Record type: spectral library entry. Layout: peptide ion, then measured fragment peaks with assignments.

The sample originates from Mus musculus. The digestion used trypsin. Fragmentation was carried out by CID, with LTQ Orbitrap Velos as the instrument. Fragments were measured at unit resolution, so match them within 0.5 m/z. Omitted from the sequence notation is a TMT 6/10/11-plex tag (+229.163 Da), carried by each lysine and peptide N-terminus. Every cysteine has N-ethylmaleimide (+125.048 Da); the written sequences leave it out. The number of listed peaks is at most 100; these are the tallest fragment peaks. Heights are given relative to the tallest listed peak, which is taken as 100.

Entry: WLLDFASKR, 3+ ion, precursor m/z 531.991
175.10 1
230.17 2
248.12 2
376.37 1
381.38 1
401.70 1
410.43 3
416.30 2 b1
417.61 2
418.59 3
419.35 100 y5++
446.51 3
447.76 2
452.50 1
475.38 4
476.63 1
480.99 5
494.01 1
502.97 4
504.05 1
515.23 1
516.26 2
517.89 5
521.92 1
522.90 3 b7-H2O++
526.02 3
555.39 1
559.40 2
560.73 2
571.24 2
571.97 4
589.97 3 y8++
602.47 2 y3-NH3
610.70 1
617.37 1
626.47 4
627.42 1
635.17 2
635.84 2
636.51 2
642.44 2
650.49 2
656.49 1
671.14 4
671.89 1
673.47 1
679.39 1
682.95 5
684.45 4
685.46 3
701.41 1
710.54 5 b8++
711.47 1
718.64 16
719.58 12
720.47 8
721.49 1
740.56 1
756.43 1
757.47 40 b4
758.44 6 b4 isotope
783.47 1
784.55 1
904.47 1
Conf.: confident, 98%

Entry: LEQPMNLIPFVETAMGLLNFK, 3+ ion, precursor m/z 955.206
376.31 9 y1
420.73 3
496.73 5
523.41 11 y2
528.81 5
574.01 5
581.82 3
584.82 8
598.17 4
599.82 3
602.43 4
620.29 12 y3-NH3
621.26 3 y3-NH3 isotope
627.32 12
628.27 4
637.39 44 y3
638.42 15 y3 isotope
732.41 3
750.39 28 y4
751.53 7 y4 isotope
755.71 5
756.38 5 b11++
757.39 3
772.57 6
774.40 5
803.51 4
806.48 5
808.59 3
820.84 16 b12++
822.16 12
824.59 3
833.54 7
834.60 8
840.22 5
841.14 4
848.84 10 y13++
862.67 10 b13-H2O++
863.48 7
864.56 3
871.67 9 b13++
891.57 6
897.15 3
898.23 73 b14-H2O++
899.87 11
903.55 6 y6-NH3
904.81 5
906.48 9
907.53 8
909.50 8
912.74 4
919.68 6
920.69 18 y6
921.58 5 y6 isotope
931.01 6
937.60 4
939.14 10
941.56 8
943.43 19
947.00 6
969.41 4
972.86 22 b15++
980.51 4
992.71 4
1001.51 43 b16++
1002.52 6
1013.69 4
1034.63 4 y7-NH3
1041.10 15
1050.66 5
1051.61 11 y7
1052.85 4
1057.82 65 b17++
1058.70 12
1059.63 7
1060.41 4
1062.51 8
1063.65 4
1068.24 4
1093.82 5
1094.59 5
1099.17 4
1113.98 12 b18++
1114.79 38
1140.81 3
1168.61 73 b8
1169.61 38 b8 isotope
1170.63 8
1171.52 12 b19++
1173.38 25
1201.49 7
1210.68 4
1214.34 5
1245.18 100
1246.58 8
1253.69 6
1300.55 7
1307.11 5
1353.03 4
1535.16 4
1697.01 4
Conf.: confident, 99%

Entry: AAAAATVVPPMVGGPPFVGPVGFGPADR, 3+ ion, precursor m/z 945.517
443.73 8
707.01 23 y14++
719.36 7 y7
727.27 9
735.54 7 y15++
736.37 6
770.70 18
771.84 8
785.45 6 b7
797.04 24
798.00 8
800.11 11 b16-H2O++
809.22 21 b16++
810.64 6
817.15 6
819.04 9
845.47 10
861.10 7
871.05 8
881.15 11
882.47 6 b17++
883.57 8
884.55 54 b8
885.59 18 b8 isotope
886.57 7
892.38 7
896.32 12
897.57 10
912.17 47
913.06 20
914.56 7
915.75 10
917.61 8
920.82 21
921.44 7
923.69 25
924.62 6
925.50 6
927.49 16 y19++
928.56 9
929.72 8
932.20 18 b18++
934.18 9
935.25 6
936.42 7
956.15 8
971.15 8
972.44 24 y10
973.34 13 y10 isotope
976.09 100 y20++
977.10 33
978.55 8
979.37 11
985.04 6
988.82 6
989.85 6
992.12 7
995.87 6
997.61 7
999.57 11
1003.14 9
1007.24 8
1013.62 10
1016.91 12
1025.73 6 y21++
1036.31 9
1037.05 7
1044.66 11
1059.69 18
1064.86 12
1065.88 7
1071.34 13 y11
1073.71 7
1074.82 9
1091.33 20
1092.43 6
1093.54 6
1096.22 9
1100.42 8
1102.49 7
1108.83 7
1118.03 6
1119.83 9
1120.73 8
1123.87 6
1126.04 9 y23++
1129.59 6
1135.57 6
1143.74 10
1145.67 6
1149.59 11
1150.55 8
1160.64 13 b23++
1194.53 7
1207.54 7
1229.66 6
1315.32 6
1319.65 10
1422.82 9 b14
1950.86 8 y20
Conf.: confident, 99%

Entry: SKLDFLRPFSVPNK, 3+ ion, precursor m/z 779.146
376.36 7 y1
452.19 6
467.16 27
468.30 4
557.96 7
581.66 4
587.39 29 y3 or y8++
588.42 4
595.67 5
629.72 6
637.44 6
639.07 11
643.93 4
646.13 6
651.20 8
652.03 5
659.86 24 b7++
674.74 4
686.18 6
697.86 5
706.62 4
707.68 5
717.39 100 y10++
718.01 51
718.96 7
721.41 6
722.30 6
726.78 8
730.68 5
740.08 8
741.52 6
746.95 9
747.63 5
749.51 5
751.14 7
752.83 4
756.61 10
757.50 17
758.62 10
759.38 4
761.33 5
762.35 4
764.02 24
764.88 6
766.10 5
767.12 5
767.72 6
768.43 8
770.12 14
770.98 12
773.28 9
804.52 8
805.64 5
806.67 5
807.97 6
811.99 8
817.10 7
821.01 6
825.51 4
835.61 5
840.82 6
847.63 5
853.30 4
857.32 4
866.29 4
875.25 10 b11++
877.33 4
901.65 5
902.52 67 b4
903.48 16 b4 isotope
922.80 5
934.67 13
935.73 5
946.00 4
962.39 7
980.76 8 b13++
981.54 5
989.57 7
990.44 6
1014.06 7
1017.56 24 y7
1018.61 9 y7 isotope
1024.35 7
1049.56 5 b5
1053.84 14
1074.62 13
1075.91 5
1078.74 6
1080.44 7
1081.06 10
1081.91 13
1082.72 4
1089.40 50
1090.32 70
1091.10 54
1091.73 16
1092.55 34
1093.17 5
1162.69 4 b6
1163.48 4
Conf.: confident, 99%

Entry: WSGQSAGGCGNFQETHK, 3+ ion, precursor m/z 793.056
257.42 10 y2++
354.28 9
376.31 44 y1
400.15 9
427.57 18
510.10 39
513.33 36 y2
514.41 18
589.25 22
595.59 9 y8++
613.11 16
614.38 52 y3
615.27 17 y3 isotope
617.30 9
636.46 16
658.61 10
666.84 12
689.27 16
709.42 10 y9++
710.37 16
725.45 12 y4-H2O
728.95 12
730.21 17
734.61 12
736.62 10
738.61 16
739.66 35
740.82 12
743.38 41 y4
744.49 39
745.50 24
746.32 13
749.63 11
751.44 100
753.68 11
754.30 36 b12++
755.12 9
758.56 13
761.44 16
766.65 53 y11++
767.40 20
771.88 52
772.86 34
773.99 41
775.41 24 b5
776.42 19
777.46 77
778.26 9
779.15 15
781.65 80
782.54 17
783.86 15
784.73 23
785.79 10
787.27 10 parent-H2O+++
787.88 42
818.22 18
829.57 9
846.35 32 b6
847.52 29
855.54 12
871.45 14 y5
872.56 18
873.50 18 b14-H2O++
885.23 11
888.33 10
903.59 15
905.75 15
925.01 15
943.98 13
959.19 14
960.34 20
961.43 11
973.31 10
979.44 10
981.67 23 y16++
982.51 16
987.65 10
988.42 10
993.25 17
1001.65 21 b16++
1002.44 11
1010.90 12
1018.48 11 y6
1019.44 15
1049.48 9
1075.47 17
1103.66 18
1104.73 17
1111.19 20
1112.24 65
1112.99 35
1113.91 13
1115.00 12
1188.44 13 b9
1189.47 19
1360.56 16
1361.49 17
1507.61 11
1508.66 10
Conf.: confident, 99%